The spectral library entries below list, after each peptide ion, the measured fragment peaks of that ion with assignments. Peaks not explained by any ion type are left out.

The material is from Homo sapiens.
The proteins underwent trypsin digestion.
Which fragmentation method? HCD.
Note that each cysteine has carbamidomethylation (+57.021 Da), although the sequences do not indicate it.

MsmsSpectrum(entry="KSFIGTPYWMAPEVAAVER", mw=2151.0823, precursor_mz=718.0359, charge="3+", peaks=[(120.082,30,"immonium F"),(136.077,29,"immonium Y"),(143.119,51,"internal IG-CO"),(159.093,302,"immonium W"),(171.114,66,"internal IG"),(175.120,149,"y1"),(199.109,39,"b2-NH3"),(227.104,168,"internal PE"),(300.157,49,"internal EVA"),(474.273,56,"y4"),(476.284,39,"b4"),(545.307,195,"y5"),(634.366,46,"b6"),(644.379,286,"y6"),(773.423,178,"y7"),(870.474,999,"y8"),(894.476,244,"b8"),(941.510,225,"y9"),(1072.553,53,"y10"),(1080.564,212,"b9"),(1264.634,60,"b11-H2O")])
Reliability: 99%

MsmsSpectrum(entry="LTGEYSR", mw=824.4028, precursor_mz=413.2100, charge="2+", peaks=[(136.077,45,"immonium Y"),(158.092,24,"y1-NH3"),(175.120,52,"y1"),(187.145,317,"a2"),(215.140,127,"b2"),(245.125,32,"y2-NH3"),(408.189,41,"y3-NH3"),(425.217,256,"y3"),(554.260,56,"y4"),(593.267,44,"y5-H2O"),(611.281,999,"y5"),(694.315,35,"y6-H2O"),(712.328,462,"y6")])
Reliability: 99%

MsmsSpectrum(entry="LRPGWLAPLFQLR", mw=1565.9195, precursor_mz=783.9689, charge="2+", peaks=[(120.082,39,"immonium F"),(159.093,63,"immonium W"),(175.120,344,"y1"),(211.145,63,"internal PL"),(253.167,999,"b2-NH3"),(270.193,610,"b2"),(288.205,37,"y2"),(341.162,117,"internal PGW"),(446.263,38,"b8^2"),(486.276,41,"internal PLFQ"),(525.283,65,"internal PGWLA"),(649.377,65,"y11^2"),(723.436,51,"b6"),(756.447,48,"y6-NH3"),(773.470,381,"y6"),(775.453,141,"precursor-NH3^2"),(794.481,206,"b7"),(844.508,247,"y7"),(957.587,235,"y8"),(1004.612,139,"b9"),(1151.670,121,"b10"),(1200.693,51,"y10"),(1279.731,69,"b11"),(1280.722,133,"y11-NH3"),(1297.747,959,"y11"),(1364.829,129,"a12"),(1392.815,125,"b12")])
Reliability: 99%

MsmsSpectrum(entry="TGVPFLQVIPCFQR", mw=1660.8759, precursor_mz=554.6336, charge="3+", peaks=[(120.081,154,"immonium F"),(159.077,124,"b2"),(169.134,82,"internal VP-CO"),(175.119,125,"y1"),(197.128,80,"internal VP"),(217.133,134,"internal PF-CO"),(242.149,46,"internal LQ"),(245.129,165,"internal PF"),(258.091,65,"internal PC"),(258.146,58,"b3"),(358.214,80,"internal PFL"),(450.250,47,"y3"),(486.271,150,"internal PFLQ"),(502.268,67,"b5"),(585.337,118,"internal PFLQV"),(610.275,88,"y4"),(615.347,48,"b6"),(690.303,64,"y5-NH3"),(707.330,999,"y5"),(725.395,47,"b7-H2O"),(743.409,107,"b7"),(820.412,106,"y6"),(842.479,68,"b8"),(919.481,67,"y7")])
Reliability: 99%